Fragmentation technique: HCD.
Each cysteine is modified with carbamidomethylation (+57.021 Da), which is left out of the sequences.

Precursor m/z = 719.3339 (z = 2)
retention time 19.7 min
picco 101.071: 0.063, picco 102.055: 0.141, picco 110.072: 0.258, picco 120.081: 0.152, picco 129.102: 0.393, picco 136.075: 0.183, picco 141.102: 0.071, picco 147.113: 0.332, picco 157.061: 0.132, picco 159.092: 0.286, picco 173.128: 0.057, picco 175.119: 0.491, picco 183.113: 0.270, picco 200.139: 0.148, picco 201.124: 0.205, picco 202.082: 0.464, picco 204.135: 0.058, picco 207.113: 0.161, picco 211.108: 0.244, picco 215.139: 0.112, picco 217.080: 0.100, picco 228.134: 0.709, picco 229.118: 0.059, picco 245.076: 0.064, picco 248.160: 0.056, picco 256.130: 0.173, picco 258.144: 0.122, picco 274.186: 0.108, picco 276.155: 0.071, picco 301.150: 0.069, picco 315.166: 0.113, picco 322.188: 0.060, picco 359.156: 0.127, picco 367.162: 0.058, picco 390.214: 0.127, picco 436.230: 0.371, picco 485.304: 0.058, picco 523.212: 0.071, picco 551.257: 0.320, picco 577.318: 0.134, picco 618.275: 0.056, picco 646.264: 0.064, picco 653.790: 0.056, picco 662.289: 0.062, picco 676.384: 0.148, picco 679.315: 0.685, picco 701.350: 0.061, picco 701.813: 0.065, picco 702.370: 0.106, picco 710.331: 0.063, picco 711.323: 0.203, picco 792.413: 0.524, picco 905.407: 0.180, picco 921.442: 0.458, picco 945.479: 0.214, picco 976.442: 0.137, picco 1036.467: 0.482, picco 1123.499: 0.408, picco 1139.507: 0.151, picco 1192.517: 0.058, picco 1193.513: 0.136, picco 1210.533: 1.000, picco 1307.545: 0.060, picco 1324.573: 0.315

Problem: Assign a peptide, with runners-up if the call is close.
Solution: INSSDELQDNFR, 99%

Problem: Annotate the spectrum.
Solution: imm. Q at 101.07, imm. E at 102.06, imm. F at 120.08, y1 at 175.12, a2 at 200.14, NS internal at 202.08, b2-NH3 at 211.11, DE-CO internal at 217.08, b2 at 228.13, DE internal at 245.08, b3 at 315.17, y2 at 322.19, y3 at 436.23, y4 at 551.26, a6 at 618.28, b6 at 646.26, y11-H2O^2+ at 653.79, y5-NH3 at 662.29, y5 at 679.32, p-H2O^2+ at 710.33, y7 at 921.44, y8 at 1036.47, y9 at 1123.50, y10-H2O at 1192.52, y10-NH3 at 1193.51, y10 at 1210.53, y11-NH3 at 1307.55, y11 at 1324.57